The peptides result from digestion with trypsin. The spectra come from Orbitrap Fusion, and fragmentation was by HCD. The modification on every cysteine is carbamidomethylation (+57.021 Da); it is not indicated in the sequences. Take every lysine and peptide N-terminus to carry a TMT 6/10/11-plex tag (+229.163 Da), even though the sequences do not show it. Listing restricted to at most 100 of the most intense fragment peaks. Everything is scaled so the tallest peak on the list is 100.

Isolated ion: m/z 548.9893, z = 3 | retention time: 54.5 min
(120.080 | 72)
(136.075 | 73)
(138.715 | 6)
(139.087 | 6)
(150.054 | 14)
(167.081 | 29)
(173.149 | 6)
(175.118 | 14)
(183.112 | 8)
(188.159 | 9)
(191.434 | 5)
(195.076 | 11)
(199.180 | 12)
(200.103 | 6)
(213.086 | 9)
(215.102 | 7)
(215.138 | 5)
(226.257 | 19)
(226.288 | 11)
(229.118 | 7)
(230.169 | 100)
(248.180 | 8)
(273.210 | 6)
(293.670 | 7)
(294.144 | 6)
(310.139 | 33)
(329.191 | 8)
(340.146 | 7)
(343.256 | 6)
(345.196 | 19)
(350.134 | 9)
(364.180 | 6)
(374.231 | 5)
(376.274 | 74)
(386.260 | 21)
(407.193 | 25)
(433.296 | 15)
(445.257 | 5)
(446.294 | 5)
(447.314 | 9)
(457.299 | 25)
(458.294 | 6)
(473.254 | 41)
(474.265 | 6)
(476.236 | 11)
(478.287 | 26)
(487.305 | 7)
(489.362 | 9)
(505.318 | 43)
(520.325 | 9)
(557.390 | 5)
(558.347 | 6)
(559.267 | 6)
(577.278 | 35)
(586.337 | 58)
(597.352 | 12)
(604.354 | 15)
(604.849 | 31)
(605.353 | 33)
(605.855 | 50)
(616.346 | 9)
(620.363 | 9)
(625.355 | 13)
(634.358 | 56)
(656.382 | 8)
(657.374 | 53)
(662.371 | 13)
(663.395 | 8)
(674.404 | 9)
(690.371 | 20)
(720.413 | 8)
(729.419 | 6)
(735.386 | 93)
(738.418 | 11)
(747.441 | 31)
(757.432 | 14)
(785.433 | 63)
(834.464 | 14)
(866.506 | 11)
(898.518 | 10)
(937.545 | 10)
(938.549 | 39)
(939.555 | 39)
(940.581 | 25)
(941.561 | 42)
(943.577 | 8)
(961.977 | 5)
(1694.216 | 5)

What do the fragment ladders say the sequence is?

Given a precursor m/z of 548.9893 and a charge of 3+, the neutral mass equals 1643.946 Da.

The y series goes from the C-terminus, and its starting value is water plus a proton (19.018):
y1 376.274: +357.256 = K(+229.16)
y2 505.318: +129.044 = E
y3 634.358: +129.040 = E
y4 747.441: +113.083 = L/I
Gap from the last y ion to MH+: 897.51 = a gap, left open

b ladder, read from the N-terminal end, beginning with a proton (1.007):
b1 345.196: +344.189 = D with the terminal +229.16
b2 473.254: +128.058 = Q
b3 586.337: +113.083 = L/I
b4 657.374: +71.037 = A
b5 785.433: +128.059 = Q
b6 898.518: +113.085 = L/I

The matched sequence, DQLAQLLEEK, has a theoretical mass of 1643.950 Da. The ladders do not distinguish L from I.

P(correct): 99%
Fragment ions: 230.169 whole tag; 345.196 b1; 376.274 y1; 445.257 a2; 473.254 b2; 487.305 y2-H2O; 505.318 y2; 558.347 a3; 586.337 b3; 616.346 y3-H2O; 634.358 y3; 657.374 b4; 747.441 y4; 757.432 a5; 785.433 b5; 898.518 b6